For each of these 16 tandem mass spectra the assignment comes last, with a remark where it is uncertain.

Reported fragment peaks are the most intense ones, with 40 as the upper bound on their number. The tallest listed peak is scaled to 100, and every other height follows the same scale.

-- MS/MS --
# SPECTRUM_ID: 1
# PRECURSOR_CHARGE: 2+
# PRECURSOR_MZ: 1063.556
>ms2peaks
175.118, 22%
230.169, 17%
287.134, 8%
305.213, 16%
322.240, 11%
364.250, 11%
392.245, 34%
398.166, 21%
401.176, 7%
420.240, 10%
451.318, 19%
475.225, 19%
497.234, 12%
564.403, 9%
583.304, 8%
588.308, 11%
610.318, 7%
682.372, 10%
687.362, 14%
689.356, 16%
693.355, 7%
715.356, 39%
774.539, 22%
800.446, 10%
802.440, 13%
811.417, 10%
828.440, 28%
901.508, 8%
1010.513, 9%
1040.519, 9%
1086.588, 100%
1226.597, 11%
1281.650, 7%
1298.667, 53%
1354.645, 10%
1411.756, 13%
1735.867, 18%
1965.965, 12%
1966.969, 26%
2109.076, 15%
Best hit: [TMTpro]-SYELQDGQVITIGNER (favoured, 75%); alternatively other (outside chance, 25%)
Fragment assignments: 175.118 y1 | 287.134 y2-NH3 | 305.213 cleaved tag | 364.250 a1 | 392.245 b1 | 401.176 y3-NH3 | 475.225 y4 | 588.308 y5 | 689.356 y6 | 802.440 y7 | 901.508 y8 | 1040.519 b6 | 1086.588 y10

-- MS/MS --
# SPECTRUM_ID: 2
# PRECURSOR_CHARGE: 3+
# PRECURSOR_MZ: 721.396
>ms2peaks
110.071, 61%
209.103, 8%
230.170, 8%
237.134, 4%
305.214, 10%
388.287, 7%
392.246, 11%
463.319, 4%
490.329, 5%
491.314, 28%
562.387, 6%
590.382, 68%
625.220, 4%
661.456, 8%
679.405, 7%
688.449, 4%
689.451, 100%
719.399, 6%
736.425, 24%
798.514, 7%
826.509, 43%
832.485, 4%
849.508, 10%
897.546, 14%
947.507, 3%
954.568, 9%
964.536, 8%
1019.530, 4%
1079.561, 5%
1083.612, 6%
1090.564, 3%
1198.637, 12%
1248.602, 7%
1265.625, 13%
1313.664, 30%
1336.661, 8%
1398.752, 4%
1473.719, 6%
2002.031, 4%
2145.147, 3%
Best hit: [TMTpro]-SVVVHAGEDDLGK[TMTpro]GGN (secure, 99%)
Modified residues: a TMTpro tag on the N-terminus and a TMTpro tag on K13
Chemical formula: C80[13C]14H154N22[15N]4O31
Protein match: Extracellular superoxide dismutase [Cu-Zn] (Sod3, O09164)
Location: 191-206
Order taken from the database: K13-N16
Fragment assignments: 110.071 immonium H | 209.103 internal HA | 237.134 internal VH | 305.214 cleaved tag | 392.246 b1 | 463.319 a2 | 490.329 internal GK[TMTpro] | 491.314 b2 | 562.387 a3 | 590.382 b3 | 661.456 a4 | 679.405 y4 | 689.451 b4 | 719.399 y5-NH3 | 736.425 y5 | 798.514 a5 | 826.509 b5 | 832.485 y6-NH3 | 849.508 y6 | 897.546 b6 | 947.507 y7-NH3 | 954.568 b7 | 964.536 y7 | 1079.561 y8 | 1083.612 b8 | 1198.637 b9 | 1248.602 y10-NH3 | 1265.625 y10 | 1313.664 b10 | 1336.661 y11 | 1473.719 y12

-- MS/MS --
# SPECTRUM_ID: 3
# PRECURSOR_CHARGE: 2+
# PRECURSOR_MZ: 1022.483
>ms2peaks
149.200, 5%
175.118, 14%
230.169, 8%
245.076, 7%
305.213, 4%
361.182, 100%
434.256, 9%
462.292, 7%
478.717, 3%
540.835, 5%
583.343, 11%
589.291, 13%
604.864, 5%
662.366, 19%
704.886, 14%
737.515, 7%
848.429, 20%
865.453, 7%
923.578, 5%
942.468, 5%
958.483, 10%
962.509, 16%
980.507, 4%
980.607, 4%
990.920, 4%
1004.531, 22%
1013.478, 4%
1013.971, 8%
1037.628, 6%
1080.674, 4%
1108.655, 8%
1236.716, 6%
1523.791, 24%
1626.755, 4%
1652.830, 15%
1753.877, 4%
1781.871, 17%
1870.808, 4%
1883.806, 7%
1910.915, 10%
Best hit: [TMTpro]-K[TMTpro]GQ[Deamidated]GGAGAGDDEEED (secure, 98%)
Modified residues: a TMTpro tag on the N-terminus, a TMTpro tag on K1 and deamidation on Q3
Chemical formula: C70[13C]14H132N18[15N]4O36
Protein match: Small ribosomal subunit protein uS4 (Rps9, Q6ZWN5)
Location: 180-194
Order taken from the database: G2-Q3, G9-D10
Fragment assignments: 245.076 y2-H2O | 305.213 cleaved tag | 583.343 b7²⁺ | 704.886 b10²⁺ | 737.515 b1 | 923.578 b3 | 980.607 b4 | 1013.478 prec-H2O²⁺ | 1013.971 prec-NH3²⁺ | 1037.628 b5 | 1108.655 b6 | 1236.716 b8 | 1523.791 b11 | 1652.830 b12 | 1753.877 a13 | 1781.871 b13 | 1910.915 b14

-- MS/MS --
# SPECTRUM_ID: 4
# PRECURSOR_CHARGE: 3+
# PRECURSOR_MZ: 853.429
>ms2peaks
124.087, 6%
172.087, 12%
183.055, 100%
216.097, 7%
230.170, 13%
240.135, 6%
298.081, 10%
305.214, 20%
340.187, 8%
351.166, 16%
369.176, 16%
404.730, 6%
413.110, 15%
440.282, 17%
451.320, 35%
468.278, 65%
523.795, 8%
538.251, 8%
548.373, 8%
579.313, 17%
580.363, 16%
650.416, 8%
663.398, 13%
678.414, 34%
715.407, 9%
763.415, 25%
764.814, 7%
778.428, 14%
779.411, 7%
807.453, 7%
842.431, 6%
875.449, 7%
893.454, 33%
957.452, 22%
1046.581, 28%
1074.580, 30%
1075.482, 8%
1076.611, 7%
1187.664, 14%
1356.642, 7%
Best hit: [TMTpro]-YPIEHGVVTN[Deamidated]WDDM[Oxidation]EK[TMTpro] (favoured, 70%); alternatively other (outside chance, 30%)
Fragment assignments: 305.214 cleaved tag | 340.187 internal PIE | 440.282 a1 | 451.320 y1 | 468.278 b1 | 580.363 y2 | 650.416 a3 | 663.398 y3-CH4SO | 678.414 b3 | 778.428 y4-CH4SO | 807.453 b4 | 842.431 y4 | 893.454 y5-CH4SO | 957.452 y5

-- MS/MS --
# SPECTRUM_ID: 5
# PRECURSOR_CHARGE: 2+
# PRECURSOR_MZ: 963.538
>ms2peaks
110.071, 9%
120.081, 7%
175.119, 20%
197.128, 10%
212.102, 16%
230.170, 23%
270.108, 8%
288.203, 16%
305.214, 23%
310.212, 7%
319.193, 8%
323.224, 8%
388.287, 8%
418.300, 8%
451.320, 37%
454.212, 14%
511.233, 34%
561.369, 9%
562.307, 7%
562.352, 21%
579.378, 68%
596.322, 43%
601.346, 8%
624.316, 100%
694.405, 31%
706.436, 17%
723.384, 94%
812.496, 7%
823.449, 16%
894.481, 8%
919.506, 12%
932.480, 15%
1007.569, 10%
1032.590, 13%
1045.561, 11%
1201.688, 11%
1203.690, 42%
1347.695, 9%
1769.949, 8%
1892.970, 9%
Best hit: [+304.2071]-C[+45.9877]GLVPVLAEN[+0.9840]QK[+304.2071] (probable, 90%)
Protein match: Lactotransferrin (Ltf, P08071)
Location: 423-434
Fragment assignments: 197.128 internal VP | 305.214 cleaved tag | 310.212 internal LVP | 451.320 y1 | 454.212 b1 | 511.233 b2 | 561.369 y2-H2O | 562.352 y2-NH3 | 579.378 y2 | 596.322 a3 | 624.316 b3 | 694.405 y3 | 723.384 b4 | 823.449 y4 | 894.481 y5 | 919.506 b6 | 1007.569 y6 | 1032.590 b7 | 1203.690 y8 | 1347.695 b10

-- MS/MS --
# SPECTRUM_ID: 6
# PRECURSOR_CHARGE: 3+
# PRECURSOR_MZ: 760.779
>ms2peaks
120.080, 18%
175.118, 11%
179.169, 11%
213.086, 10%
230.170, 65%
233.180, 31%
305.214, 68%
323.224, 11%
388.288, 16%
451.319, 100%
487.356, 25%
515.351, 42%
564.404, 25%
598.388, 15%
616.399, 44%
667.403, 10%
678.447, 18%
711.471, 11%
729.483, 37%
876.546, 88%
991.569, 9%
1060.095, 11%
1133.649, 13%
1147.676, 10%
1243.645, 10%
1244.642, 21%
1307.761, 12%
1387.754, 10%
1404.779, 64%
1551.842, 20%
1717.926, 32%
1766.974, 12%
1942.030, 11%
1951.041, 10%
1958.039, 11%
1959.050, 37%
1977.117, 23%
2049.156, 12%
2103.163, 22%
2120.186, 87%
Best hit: [TMTpro]-PITIFQERDPTNIK[TMTpro] (secure, 99%)
Modified residues: a TMTpro tag on the N-terminus and a TMTpro tag on K14
Chemical formula: C91[13C]14H172N22[15N]4O29
Order taken from the database: P1-I2, Q6-E7, P10-T11
Fragment assignments: 120.080 immonium F | 213.086 internal DP | 305.214 cleaved tag | 451.319 y1 | 487.356 a2 | 515.351 b2 | 564.404 y2 | 598.388 b3-H2O | 616.399 b3 | 678.447 y3 | 711.471 b4-H2O | 729.483 b4 | 876.546 b5 | 991.569 y6 | 1133.649 b7 | 1147.676 y7 | 1387.754 b9-NH3 | 1404.779 b9 | 1551.842 y10

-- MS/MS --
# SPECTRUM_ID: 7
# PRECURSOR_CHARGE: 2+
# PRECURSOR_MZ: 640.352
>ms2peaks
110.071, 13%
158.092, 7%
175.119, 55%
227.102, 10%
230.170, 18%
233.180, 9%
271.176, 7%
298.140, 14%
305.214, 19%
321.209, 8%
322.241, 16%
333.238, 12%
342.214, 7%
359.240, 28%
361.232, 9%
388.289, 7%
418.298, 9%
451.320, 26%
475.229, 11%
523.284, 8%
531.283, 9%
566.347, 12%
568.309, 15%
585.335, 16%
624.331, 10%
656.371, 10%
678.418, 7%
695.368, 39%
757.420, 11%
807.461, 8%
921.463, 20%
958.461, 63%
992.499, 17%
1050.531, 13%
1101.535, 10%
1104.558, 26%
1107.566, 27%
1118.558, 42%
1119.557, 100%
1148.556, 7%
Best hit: [TMTpro]-W[Dioxidation]TAPEALR (uncertain, 45%); alternatively [TMTpro]-W[Dioxidation]TAPEAIR (uncertain, 45%)
Fragment assignments under the best match: 158.092 y1-NH3 | 175.119 y1 | 271.176 y2-NH3 | 298.140 internal APE | 305.214 cleaved tag | 342.214 y3-NH3 | 359.240 y3 | 523.284 b1 | 568.309 y5-NH3 | 585.335 y5 | 624.331 b2 | 656.371 y6 | 695.368 b3 | 757.420 y7 | 921.463 b5 | 992.499 b6

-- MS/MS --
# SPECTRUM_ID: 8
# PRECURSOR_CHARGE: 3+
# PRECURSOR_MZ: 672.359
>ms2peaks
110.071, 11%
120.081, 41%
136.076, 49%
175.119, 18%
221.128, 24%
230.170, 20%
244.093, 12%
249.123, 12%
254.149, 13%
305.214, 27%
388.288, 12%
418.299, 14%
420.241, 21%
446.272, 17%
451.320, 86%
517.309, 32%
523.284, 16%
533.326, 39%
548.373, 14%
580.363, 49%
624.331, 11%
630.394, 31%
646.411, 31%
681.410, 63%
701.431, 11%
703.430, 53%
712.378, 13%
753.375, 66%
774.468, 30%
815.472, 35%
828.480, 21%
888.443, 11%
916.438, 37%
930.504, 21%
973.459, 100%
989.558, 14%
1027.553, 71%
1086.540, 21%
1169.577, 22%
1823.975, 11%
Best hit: [TMTpro]-W[Dioxidation]TEYGLTFTEK[TMTpro] (probable, 90%)
Modified residues: a TMTpro tag on the N-terminus, dioxidation on W1 and a TMTpro tag on K11
Chemical formula: C81[13C]14H141N15[15N]4O28
Protein match: Non-selective voltage-gated ion channel VDAC1 (Vdac1, Q60932)
Location: 77-87
Order taken from the database: none
Fragment assignments: 120.081 immonium F | 136.076 immonium Y | 221.128 internal TF-CO | 249.123 internal TF | 305.214 cleaved tag | 451.320 y1 | 523.284 b1 | 580.363 y2 | 624.331 b2 | 681.410 y3 | 753.375 b3 | 828.480 y4 | 888.443 a4 | 916.438 b4 | 973.459 b5 | 1086.540 b6 | 1169.577 b7-H2O

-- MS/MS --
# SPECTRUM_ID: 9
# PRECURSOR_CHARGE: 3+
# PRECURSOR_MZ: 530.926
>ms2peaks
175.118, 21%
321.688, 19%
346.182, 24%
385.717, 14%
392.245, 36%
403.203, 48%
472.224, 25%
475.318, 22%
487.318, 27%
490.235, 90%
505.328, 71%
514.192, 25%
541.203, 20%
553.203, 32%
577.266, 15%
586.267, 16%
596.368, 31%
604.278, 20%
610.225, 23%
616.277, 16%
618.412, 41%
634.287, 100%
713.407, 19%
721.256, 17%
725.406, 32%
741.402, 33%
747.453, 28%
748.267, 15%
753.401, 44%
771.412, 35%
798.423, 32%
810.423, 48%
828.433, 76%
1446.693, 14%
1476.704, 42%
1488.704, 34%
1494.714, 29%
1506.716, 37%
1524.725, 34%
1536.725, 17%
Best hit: [TMTpro]-SLLEGEGSSGGGGR with an aluminium ion in place of three protons (+23.958 Da); the site is not settled (probable, 90%)
Protein match: Keratin, type I cytoskeletal 10 (KRT10, P13645)
Location: 451-464
Fragment assignments: 175.118 y1 | 346.182 y4 | 392.245 b1 | 403.203 y5 | 472.224 y6-H2O | 487.318 b2-H2O | 490.235 y6 | 505.328 b2 | 577.266 y7 | 616.277 y8-H2O | 618.412 b3 | 634.287 y8 | 753.401 b4-H2O | 771.412 b4 | 810.423 b5-H2O | 828.433 b5

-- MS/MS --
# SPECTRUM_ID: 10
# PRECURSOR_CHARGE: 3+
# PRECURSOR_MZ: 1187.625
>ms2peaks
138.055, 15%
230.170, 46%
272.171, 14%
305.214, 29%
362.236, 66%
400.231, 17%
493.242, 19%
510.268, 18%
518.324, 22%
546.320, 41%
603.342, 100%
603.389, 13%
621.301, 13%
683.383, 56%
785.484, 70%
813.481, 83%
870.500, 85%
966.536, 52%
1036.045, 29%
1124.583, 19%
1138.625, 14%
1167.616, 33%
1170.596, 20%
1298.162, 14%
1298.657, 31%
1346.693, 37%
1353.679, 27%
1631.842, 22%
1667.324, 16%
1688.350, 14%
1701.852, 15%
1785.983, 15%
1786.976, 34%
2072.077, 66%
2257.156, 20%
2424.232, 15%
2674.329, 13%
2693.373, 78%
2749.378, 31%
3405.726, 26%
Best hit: [TMTpro]-GP[Oxidation]AGPIGPP[Oxidation]GPAGQP[Oxidation]GDK[TMTpro]GEGGSP[Oxidation]GLP[Oxidation]GIAGPR (outside chance, 35%); alternatively other (favoured, 65%)
Fragment assignments: 272.171 y2 | 305.214 cleaved tag | 362.236 b1 | 400.231 y4 | 493.242 internal PP[Oxidation]GPAG | 518.324 a3 | 546.320 b3 | 603.342 b4 | 683.383 y7 | 785.484 a6 | 813.481 b6 | 870.500 b7 | 966.536 y10 | 1036.045 y19²⁺ | 1167.616 y13 | 1298.162 b23²⁺ | 1298.657 b23²⁺ 13C | 1353.679 y15 | 1785.983 y16 | 2424.232 y23 | 2674.329 y26-NH3

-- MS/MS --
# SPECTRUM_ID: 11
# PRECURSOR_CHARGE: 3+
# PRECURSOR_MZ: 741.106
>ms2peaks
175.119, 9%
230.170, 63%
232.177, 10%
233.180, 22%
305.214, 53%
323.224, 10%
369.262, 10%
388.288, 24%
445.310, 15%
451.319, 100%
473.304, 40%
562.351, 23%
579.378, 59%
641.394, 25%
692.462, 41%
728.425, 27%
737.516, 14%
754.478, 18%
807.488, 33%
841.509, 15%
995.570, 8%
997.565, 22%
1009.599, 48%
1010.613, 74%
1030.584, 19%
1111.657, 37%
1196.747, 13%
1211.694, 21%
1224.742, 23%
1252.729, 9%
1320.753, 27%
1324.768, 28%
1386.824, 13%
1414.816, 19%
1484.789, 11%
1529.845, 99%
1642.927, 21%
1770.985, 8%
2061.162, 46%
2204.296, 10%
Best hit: [TMTpro]-K[TMTpro]SADTLW[Trp->Kynurenin]DIQK[TMTpro] (probable, 90%)
Modified residues: a TMTpro tag on the N-terminus, a TMTpro tag on K1, oxidation to kynurenine on W7 and a TMTpro tag on K11
Chemical formula: C81[13C]21H168N18[15N]6O29
Protein match: L-lactate dehydrogenase B chain (Ldhb, P16125)
Location: 319-329
Order taken from the database: S2-D4
Fragment assignments: 305.214 cleaved tag | 369.262 b1²⁺ | 451.319 y1 | 562.351 y2-NH3 | 579.378 y2 | 692.462 y3 | 737.516 b1 | 807.488 y4 | 997.565 y5 | 1010.613 b4 | 1111.657 b5 | 1196.747 a6 | 1211.694 y7 | 1224.742 b6 | 1386.824 a7 | 1414.816 b7 | 1484.789 y10 | 1529.845 b8 | 1642.927 b9 | 1770.985 b10

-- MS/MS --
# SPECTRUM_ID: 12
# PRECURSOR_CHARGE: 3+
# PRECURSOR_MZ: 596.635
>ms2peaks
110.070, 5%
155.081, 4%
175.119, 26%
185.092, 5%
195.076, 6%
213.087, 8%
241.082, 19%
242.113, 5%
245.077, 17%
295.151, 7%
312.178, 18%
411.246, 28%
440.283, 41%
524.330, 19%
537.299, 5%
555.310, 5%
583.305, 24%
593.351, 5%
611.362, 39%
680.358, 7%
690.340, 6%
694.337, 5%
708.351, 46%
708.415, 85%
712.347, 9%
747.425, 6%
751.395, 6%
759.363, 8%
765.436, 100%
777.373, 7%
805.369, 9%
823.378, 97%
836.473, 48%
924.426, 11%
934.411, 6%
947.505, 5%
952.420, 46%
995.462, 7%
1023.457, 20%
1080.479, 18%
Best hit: [TMTpro]-Q[Ammonia-loss]EYDEAGPSIVHR (favoured, 70%); alternatively other (outside chance, 30%)
Fragment assignments: 110.070 immonium H | 155.081 internal GP | 175.119 y1 | 185.092 internal PS | 242.113 internal GPS | 245.077 internal DE | 295.151 y2-NH3 | 312.178 y2 | 411.246 y3 | 524.330 y4 | 593.351 y5-H2O | 611.362 y5 | 680.358 a3 | 690.340 b3-H2O | 708.351 b3 | 708.415 y6 | 747.425 y7-H2O | 765.436 y7 | 805.369 b4-H2O | 823.378 b4 | 836.473 y8 | 924.426 a5 | 934.411 b5-H2O | 947.505 y9-H2O | 952.420 b5 | 995.462 a6 | 1023.457 b6 | 1080.479 b7

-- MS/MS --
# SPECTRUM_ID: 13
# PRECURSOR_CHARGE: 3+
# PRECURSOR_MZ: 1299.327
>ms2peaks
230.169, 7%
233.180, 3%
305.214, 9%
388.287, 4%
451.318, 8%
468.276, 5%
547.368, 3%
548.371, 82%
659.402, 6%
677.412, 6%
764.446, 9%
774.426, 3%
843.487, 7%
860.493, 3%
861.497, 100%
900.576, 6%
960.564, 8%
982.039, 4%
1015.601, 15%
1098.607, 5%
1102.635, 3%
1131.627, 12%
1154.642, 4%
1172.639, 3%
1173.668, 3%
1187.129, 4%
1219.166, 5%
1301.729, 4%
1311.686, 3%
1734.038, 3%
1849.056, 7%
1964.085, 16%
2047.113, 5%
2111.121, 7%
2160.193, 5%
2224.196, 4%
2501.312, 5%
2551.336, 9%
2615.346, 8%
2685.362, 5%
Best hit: [+304.2071]-YK[+304.2071]DSAQK[+304.2071]DDM[+15.9949]IFEDC[+45.9877]GNVPSEPK[+304.2071] with an M+1 precursor (probable, 90%)
Protein match: Sodium/potassium-transporting ATPase subunit beta-1 (Atp1b1, P14094)
Location: 112-134
Fragment assignments: 305.214 cleaved tag | 451.318 y1 | 468.276 b1 | 548.371 y2 | 659.402 y3-H2O | 677.412 y3 | 764.446 y4 | 843.487 y5-H2O | 861.497 y5 | 900.576 b2 | 960.564 y6 | 1015.601 b3 | 1102.635 b4 | 1131.627 y8 | 1173.668 b5 | 1301.729 b6 | 1734.038 b7 | 1849.056 b8 | 1964.085 b9 | 2047.113 b10-CH4SO | 2111.121 b10 | 2160.193 b11-CH4SO | 2224.196 b11 | 2551.336 b14-CH4SO | 2615.346 b14

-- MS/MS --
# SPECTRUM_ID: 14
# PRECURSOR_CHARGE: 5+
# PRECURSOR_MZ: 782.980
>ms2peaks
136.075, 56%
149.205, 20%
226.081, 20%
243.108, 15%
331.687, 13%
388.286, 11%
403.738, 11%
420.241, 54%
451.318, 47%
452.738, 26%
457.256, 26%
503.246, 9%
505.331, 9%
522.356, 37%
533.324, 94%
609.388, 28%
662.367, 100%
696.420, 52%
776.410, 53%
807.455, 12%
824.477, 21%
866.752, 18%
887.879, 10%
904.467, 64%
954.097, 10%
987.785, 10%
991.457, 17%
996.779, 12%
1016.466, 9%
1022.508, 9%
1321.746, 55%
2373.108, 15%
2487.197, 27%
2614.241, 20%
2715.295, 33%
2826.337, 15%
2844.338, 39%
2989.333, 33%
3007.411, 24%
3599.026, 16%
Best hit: [TMTpro]-DIENQYETQITQIEHEVSSSGQEVQSSAK[TMTpro] with a calcium ion in place of two protons (+37.947 Da) (unlocalised) (probable, 90%)
Protein match: Keratin, type I cytoskeletal 9 (KRT9, P35527)
Location: 340-368
Fragment assignments: 136.075 immonium Y | 243.108 internal NQ | 403.738 y5-H2O²⁺ | 420.241 b1 | 451.318 y1 | 505.331 a2 | 522.356 y2 | 533.324 b2 | 609.388 y3 | 662.367 b3 | 696.420 y4 | 776.410 b4 | 807.455 y5-NH3 | 824.477 y5 | 904.467 b5 | 2373.108 y19 | 2614.241 y21 | 2715.295 y22 | 2826.337 y23-H2O | 2844.338 y23 | 3007.411 y24

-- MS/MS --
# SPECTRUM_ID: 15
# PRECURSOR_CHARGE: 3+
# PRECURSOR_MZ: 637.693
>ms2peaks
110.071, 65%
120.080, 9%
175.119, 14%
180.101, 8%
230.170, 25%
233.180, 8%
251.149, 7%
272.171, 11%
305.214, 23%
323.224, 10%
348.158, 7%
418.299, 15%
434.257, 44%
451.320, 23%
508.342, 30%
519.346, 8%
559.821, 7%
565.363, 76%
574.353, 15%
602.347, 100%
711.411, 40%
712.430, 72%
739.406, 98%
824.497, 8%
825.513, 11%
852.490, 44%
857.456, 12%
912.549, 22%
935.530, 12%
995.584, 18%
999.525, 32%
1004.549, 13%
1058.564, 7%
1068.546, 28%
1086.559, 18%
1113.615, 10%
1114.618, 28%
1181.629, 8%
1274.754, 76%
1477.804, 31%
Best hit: [TMTpro]-EPAHLM[Oxidation]SLFGGK[TMTpro] (secure, 99%)
Modified residues: a TMTpro tag on the N-terminus, oxidation on M6 and a TMTpro tag on K12
Chemical formula: C74[13C]14H141N17[15N]4O23S
Order taken from the database: P2-A3
Fragment assignments: 110.071 immonium H | 120.080 immonium F | 251.149 internal HL | 305.214 cleaved tag | 348.158 internal LM[Oxidation]S | 434.257 b1 | 451.320 y1 | 508.342 y2 | 565.363 y3 | 574.353 a3 | 602.347 b3 | 711.411 a4 | 712.430 y4 | 739.406 b4 | 824.497 a5 | 825.513 y5 | 852.490 b5 | 912.549 y6 | 935.530 b6-CH4SO | 995.584 y7-CH4SO | 999.525 b6 | 1058.564 a7 | 1068.546 b7-H2O | 1086.559 b7 | 1181.629 b8-H2O | 1477.804 y11

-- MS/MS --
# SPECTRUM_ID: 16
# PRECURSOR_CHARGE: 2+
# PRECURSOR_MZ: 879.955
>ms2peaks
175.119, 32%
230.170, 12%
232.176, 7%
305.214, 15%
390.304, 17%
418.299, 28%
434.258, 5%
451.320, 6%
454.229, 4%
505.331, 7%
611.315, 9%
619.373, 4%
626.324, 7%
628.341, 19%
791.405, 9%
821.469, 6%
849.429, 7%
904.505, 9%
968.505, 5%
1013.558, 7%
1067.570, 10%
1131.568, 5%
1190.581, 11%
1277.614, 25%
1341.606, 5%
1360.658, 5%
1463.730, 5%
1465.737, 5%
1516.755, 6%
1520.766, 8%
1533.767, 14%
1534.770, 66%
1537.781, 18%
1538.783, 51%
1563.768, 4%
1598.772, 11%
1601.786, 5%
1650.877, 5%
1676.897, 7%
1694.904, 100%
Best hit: [TMTpro]-LSGGTTM[Oxidation]YPGIADR (uncertain, 50%); alternatively [TMTpro]-LSGGTTM[Oxidation]YPGLADR (uncertain, 50%)
Fragment assignments under the best match: 175.119 y1 | 305.214 cleaved tag | 390.304 a1 | 418.299 b1 | 454.229 internal PGIAD | 505.331 b2 | 611.315 y6-NH3 | 619.373 b4 | 628.341 y6 | 791.405 y7 | 821.469 b6 | 904.505 b7-CH4SO | 968.505 b7 | 1067.570 b8-CH4SO | 1131.568 b8 | 1190.581 y12-CH4SO | 1277.614 y13-CH4SO | 1341.606 y13

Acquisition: Sample species: Mus musculus. Tissue pulverised in liquid nitrogen; whole-tissue lysate in Laemmli buffer or low-soluble fraction after SDS/water washes; S-Trap trypsin digestion, TMT16plex labelling, high-pH RP fractionation; nano-LC C18 on Orbitrap Fusion Lumos, positive DDA. Cleavage enzyme: trypsin. The instrument in this experiment was Orbitrap Fusion Lumos.